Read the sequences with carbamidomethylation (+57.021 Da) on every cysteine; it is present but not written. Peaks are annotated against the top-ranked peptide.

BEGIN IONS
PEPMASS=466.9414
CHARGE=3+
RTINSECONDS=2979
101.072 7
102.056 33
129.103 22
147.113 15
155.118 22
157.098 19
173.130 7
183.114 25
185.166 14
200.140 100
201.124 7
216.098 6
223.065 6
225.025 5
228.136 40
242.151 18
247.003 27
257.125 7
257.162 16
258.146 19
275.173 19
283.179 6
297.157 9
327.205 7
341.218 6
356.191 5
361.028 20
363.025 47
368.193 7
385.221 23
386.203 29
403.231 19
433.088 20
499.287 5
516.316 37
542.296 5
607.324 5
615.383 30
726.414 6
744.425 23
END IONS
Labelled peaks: y1 +K = 147.113, y2 +Q = 275.173, y3 +Q = 403.231, y4 +I = 516.316, y5 +V = 615.383, y6 +E = 744.425, b2 +NI = 228.136, b3 +V = 327.205, b6 +GAS = 542.296, y1-H2O = 129.103, y2-H2O = 257.162, y2-NH3 = 258.146, y3-H2O = 385.221, y3-NH3 = 386.203, y4-NH3 = 499.287, y6-H2O = 726.414, a2 = 200.140, int. VG = 157.098, int. SL-CO = 173.130, int. SL-H2O = 183.114, int. SL = 201.124, int. GAS = 216.098, int. IQ = 242.151, int. QQ = 257.125, int. VIQ = 341.218, Imm-Q = 101.072, Imm-E = 102.056
Likeliest peptide: NIVGASLEVIQQK
Chance of being right: 0.99
Other possibilities: none in contention
Mods: none
Molecular formula: C61H107N17O20
Matched intensity: 74%
Bonds covered: 9 of 12
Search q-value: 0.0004
Protein match: Large ribosomal subunit protein eL24 (rpl24, Q54VN6)
Protein positions: 81-93
Taxon: Dictyostelium discoideum

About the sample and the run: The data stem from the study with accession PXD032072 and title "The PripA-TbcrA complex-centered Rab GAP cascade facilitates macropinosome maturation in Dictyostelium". This one is from Dictyostelium discoideum. The study identifies the PripA-TbcrA complex acting as a Rab GAP cascade during macropinosome maturation in Dictyostelium. Proteins bound to PripA-GFP were pulled down with anti-GFP beads, separated by SDS-PAGE, and each lane was cut into three slices for LC-MS/MS. The peptides result from digestion with trypsin. These are HCD spectra acquired on Q Exactive.